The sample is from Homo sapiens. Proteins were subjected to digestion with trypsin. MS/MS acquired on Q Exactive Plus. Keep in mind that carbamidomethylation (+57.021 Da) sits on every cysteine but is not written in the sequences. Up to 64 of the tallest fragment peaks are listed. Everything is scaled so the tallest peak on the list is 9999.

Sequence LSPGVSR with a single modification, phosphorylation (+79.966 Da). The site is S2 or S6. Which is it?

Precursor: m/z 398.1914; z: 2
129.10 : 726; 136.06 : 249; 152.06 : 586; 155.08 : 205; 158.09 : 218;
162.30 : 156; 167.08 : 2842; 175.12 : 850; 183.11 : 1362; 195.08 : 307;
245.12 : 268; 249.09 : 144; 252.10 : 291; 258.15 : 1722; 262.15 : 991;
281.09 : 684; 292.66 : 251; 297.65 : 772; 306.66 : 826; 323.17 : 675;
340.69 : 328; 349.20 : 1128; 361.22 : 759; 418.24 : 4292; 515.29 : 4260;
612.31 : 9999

Evidence: y5^2+ at 258.15, y4 at 418.24 and y5 at 515.29. Fits S2. Does not fit S6. The site of modification is S2; the peptide is LS(ph)PGVSR.

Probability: 0.99
Fragment ions: 175.12 -> y1, 262.15 -> y2, 361.22 -> y3, 418.24 -> y4, 515.29 -> y5, 258.15 -> y5^2+, 281.09 -> b2, 158.09 -> y1-NH3, 245.12 -> y2-NH3, 292.66 -> y6-H3PO4^2+, 183.11 -> b2-H3PO4, 349.20 -> precursor-H3PO4^2+, 155.08 -> int. PG